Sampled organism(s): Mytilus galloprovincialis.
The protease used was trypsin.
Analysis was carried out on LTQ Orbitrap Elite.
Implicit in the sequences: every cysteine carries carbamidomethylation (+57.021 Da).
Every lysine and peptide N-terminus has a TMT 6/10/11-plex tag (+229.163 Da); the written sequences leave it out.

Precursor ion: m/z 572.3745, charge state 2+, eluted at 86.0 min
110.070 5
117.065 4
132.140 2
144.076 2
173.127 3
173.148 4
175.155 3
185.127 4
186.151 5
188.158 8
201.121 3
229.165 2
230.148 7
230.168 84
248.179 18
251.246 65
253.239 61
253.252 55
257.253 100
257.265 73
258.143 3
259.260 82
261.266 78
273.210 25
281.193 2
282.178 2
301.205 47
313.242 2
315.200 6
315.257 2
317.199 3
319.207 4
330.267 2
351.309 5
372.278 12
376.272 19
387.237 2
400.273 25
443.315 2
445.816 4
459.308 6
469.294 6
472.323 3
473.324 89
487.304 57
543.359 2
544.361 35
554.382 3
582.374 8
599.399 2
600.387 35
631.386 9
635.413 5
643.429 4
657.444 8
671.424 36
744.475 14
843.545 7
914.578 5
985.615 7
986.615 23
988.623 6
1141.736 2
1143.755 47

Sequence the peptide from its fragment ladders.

The precursor ion at m/z 572.3745 carries charge 2+, so its neutral mass is 1142.734 Da.

Stepping through the y ions from the C-terminus, beginning from water plus a proton (19.018):
y1 376.272: +357.254 = K(+229.16)
y2 473.324: +97.052 = P
y3 544.361: +71.037 = A
y4 657.444: +113.083 = L/I
y5 744.475: +87.031 = S
y6 843.545: +99.070 = V
Delta (MH+ - last y): 300.20 = A with the terminal +229.16

b ladder as read from the N-terminus, with a proton (1.007) as the base:
b1 301.205: +300.198 = A with the terminal +229.16
b2 400.273: +99.068 = V
b3 487.304: +87.031 = S
b4 600.387: +113.083 = L/I
b5 671.424: +71.037 = A
MH+ minus water minus the last b ion: 454.31 = a gap, perhaps K(+229.16) + P

The matching peptide is AVSIAPK; 1142.743 Da is its calculated mass. Telling L from I takes more than these masses.

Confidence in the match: 98%
Annotation: 473.324 = y2, 230.168 = tag ion, 487.304 = b3, 301.205 = b1, 671.424 = b5, 600.387 = b4, 544.361 = y3, 400.273 = b2, 273.210 = a1, 376.272 = y1, 744.475 = y5, 372.278 = a2, 582.374 = b4-H2O, 657.444 = y4, 843.545 = y6, 459.308 = a3, 469.294 = b3-H2O, 643.429 = a5, 282.178 = internal-IAP